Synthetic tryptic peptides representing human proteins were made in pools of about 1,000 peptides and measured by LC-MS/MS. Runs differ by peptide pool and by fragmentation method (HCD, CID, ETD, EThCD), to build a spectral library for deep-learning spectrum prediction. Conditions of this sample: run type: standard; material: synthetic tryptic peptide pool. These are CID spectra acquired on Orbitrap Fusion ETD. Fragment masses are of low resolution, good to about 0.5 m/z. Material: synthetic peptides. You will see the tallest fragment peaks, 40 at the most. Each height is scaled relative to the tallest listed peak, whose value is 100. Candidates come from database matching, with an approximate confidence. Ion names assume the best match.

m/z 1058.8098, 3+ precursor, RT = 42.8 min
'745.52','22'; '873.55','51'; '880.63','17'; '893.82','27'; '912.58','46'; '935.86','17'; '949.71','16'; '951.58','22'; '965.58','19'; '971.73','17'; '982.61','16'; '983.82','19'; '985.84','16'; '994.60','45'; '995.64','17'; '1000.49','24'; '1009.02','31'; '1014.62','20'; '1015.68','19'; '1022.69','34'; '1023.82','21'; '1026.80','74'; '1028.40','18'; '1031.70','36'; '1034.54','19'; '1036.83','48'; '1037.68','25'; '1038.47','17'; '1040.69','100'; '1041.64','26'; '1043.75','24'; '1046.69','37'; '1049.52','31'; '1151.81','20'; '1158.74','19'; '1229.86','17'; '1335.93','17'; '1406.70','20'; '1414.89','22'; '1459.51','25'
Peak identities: {"y7": 745.52, "y9": 873.55, "y11": 1158.74, "y12": 1229.86, "y19^2+": 1036.83, "y28^2+": 1459.51, "b10": 1046.69, "b19^2+": 1009.02, "b21^2+": 1151.81, "b27^2+": 1414.89}
Top candidate: QESLGSESEVGWTHM[+15.9949]EAAAVWGAAQQAN[+0.9840]GR
Match confidence: 25%
Could also be: QESLGSESEVGWTHM[+15.9949]EAAAVWGAAQQ[+0.9840]ANGR [5%]; QESLGSESEVGWTHM[+15.9949]EAAAVWGAAQ[+0.9840]QANGR [5%]
The doubt is over which residue is modified.
Measured neutral mass: 3173.408 Da